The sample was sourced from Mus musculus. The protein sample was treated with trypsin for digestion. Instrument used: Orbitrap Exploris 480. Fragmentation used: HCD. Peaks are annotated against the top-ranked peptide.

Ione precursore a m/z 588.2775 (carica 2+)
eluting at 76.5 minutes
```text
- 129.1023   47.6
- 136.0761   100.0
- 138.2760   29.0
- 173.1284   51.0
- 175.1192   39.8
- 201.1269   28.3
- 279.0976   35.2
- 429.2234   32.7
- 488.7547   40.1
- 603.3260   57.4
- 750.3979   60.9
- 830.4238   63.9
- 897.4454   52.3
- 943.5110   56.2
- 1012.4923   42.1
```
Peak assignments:
136.08  imm(Y)
175.12  y1
279.10  b2
603.33  y5
750.40  y6
897.45  y7
1012.49  y8
Candidates:
  YDFFAQQTR (confident, 99%)
Precursor error: -0.2 ppm
Explained intensity: 53%
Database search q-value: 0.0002
Protein match: Mesoderm induction early response protein 1 (Mier1, Q5UAK0)
Observed mass: 1174.540 Da